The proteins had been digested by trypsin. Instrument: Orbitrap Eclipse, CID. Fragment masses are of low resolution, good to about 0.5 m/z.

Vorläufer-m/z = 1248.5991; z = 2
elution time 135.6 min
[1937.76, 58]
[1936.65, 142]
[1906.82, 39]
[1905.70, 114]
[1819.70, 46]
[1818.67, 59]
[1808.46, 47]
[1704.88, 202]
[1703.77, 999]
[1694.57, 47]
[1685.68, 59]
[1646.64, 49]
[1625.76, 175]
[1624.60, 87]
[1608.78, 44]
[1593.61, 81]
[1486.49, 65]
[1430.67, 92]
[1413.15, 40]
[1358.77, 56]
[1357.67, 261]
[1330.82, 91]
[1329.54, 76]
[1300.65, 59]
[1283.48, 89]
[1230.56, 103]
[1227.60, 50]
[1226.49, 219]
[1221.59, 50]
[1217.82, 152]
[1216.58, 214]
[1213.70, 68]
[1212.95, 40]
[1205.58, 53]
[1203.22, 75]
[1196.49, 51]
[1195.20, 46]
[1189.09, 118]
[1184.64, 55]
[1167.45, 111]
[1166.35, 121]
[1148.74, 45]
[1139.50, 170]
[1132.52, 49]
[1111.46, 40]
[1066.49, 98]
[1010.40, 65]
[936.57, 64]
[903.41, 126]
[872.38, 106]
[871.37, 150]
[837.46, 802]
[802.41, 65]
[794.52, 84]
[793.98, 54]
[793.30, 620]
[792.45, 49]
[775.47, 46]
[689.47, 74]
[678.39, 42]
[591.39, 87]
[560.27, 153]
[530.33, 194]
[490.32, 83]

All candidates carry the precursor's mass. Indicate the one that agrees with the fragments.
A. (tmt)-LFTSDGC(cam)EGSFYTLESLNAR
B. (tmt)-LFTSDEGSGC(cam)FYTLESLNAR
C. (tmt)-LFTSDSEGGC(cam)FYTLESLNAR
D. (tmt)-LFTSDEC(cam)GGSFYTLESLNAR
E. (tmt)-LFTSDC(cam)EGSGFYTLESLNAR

(tmt)-LFTSDGC(cam)EGSFYTLESLNAR (A).

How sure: high
Peaks accounted for: {"560.27": "y5", "689.47": "y6", "802.41": "y7", "903.41": "y8", "1066.49": "y9", "1213.70": "y10", "1300.65": "y11", "1357.67": "y12", "1486.49": "y13", "1646.64": "y14", "1703.77": "y15", "1818.67": "y16", "1905.70": "y17", "490.32": "b2", "591.39": "b3", "678.39": "b4", "793.30": "b5", "1010.40": "b7", "1139.50": "b8", "1283.48": "b10", "1430.67": "b11", "1593.61": "b12", "1694.57": "b13", "1936.65": "b15", "1685.68": "y15-H2O", "775.47": "b5-H2O", "1111.46": "a8", "1358.77": "y12 iso1", "1704.88": "y15 iso1", "1819.70": "y16 iso1", "1906.82": "y17 iso1", "1937.76": "b15 iso1"}